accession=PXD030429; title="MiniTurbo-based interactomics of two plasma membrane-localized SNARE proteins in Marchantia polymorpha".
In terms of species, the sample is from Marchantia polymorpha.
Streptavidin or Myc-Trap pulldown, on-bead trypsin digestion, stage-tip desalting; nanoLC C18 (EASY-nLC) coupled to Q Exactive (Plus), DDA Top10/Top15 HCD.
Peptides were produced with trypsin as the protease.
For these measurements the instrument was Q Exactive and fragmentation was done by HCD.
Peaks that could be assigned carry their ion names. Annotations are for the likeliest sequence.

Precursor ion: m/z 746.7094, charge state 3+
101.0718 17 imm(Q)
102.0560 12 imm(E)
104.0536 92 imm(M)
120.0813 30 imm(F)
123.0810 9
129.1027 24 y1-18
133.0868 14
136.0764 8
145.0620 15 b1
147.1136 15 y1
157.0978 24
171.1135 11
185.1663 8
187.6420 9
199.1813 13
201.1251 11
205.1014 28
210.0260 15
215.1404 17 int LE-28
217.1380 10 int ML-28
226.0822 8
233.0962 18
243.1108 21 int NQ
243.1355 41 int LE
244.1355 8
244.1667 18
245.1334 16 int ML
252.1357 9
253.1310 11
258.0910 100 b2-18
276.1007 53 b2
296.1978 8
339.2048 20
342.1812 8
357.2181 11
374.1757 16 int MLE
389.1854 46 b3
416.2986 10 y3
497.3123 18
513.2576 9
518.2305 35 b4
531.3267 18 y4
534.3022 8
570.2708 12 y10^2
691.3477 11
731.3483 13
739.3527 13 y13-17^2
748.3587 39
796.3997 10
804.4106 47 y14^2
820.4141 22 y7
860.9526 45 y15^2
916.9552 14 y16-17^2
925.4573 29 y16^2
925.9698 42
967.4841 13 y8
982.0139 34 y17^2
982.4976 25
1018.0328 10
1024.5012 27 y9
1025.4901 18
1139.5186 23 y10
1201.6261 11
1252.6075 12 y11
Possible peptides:
* (carb)-TMLELLNQLDGFSSDDRIK: 90%
Modifications: carbamylation on the N-terminus
Precursor mass error: +2.9 ppm
Intensity explained: 65%
Bond coverage: 13 of 18
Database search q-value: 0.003
Protein: AAA+ ATPase domain-containing protein (AXG93_862s1010, A0A176WJA4)
Organism: Marchantia polymorpha
Neutral mass: 2237.106 Da
Order taken from the database: L6-Q8, S13-D15, R17-I18